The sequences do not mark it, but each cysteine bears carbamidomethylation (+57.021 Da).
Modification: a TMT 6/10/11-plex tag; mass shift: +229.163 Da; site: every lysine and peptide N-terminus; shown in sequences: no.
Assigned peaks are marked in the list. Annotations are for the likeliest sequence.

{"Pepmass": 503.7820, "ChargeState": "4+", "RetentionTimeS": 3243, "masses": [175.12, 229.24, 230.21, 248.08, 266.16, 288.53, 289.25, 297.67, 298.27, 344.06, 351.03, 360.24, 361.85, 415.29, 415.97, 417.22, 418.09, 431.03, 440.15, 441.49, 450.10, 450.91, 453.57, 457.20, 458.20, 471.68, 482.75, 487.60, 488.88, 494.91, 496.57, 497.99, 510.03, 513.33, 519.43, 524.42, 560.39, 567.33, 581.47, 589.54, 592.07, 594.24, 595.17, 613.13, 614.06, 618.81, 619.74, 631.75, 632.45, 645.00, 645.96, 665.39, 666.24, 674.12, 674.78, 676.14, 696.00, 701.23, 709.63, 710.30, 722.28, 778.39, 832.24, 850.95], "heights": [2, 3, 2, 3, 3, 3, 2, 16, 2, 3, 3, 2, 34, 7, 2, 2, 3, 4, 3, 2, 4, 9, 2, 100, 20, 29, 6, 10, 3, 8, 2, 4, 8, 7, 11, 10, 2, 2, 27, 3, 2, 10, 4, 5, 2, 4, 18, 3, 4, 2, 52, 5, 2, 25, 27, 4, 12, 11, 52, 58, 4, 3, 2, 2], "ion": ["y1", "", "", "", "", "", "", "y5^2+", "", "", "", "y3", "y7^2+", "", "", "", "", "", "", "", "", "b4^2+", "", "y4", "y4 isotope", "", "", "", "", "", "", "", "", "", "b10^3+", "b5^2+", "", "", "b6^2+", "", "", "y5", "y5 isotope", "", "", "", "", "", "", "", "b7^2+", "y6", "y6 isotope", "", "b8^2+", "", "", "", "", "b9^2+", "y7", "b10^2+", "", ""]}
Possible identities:
#1 KLEAFNEGAHPNAR: 0.99
Modified residues: only the fixed ones; Monoisotopic mass: 2011.1005 Da; Bonds covered: 9 of 13; From protein: Dynein heavy chain 17 (PAPYR_7802, A0ABQ8UEL3); Organism: Paratrimastix pyriformis; Precursor neutral mass: 2011.099 Da

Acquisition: Material from Paratrimastix pyriformis was analysed. Protease used: trypsin. Instrument: Orbitrap Fusion, CID. Expect fragment mass errors of up to 0.5 m/z.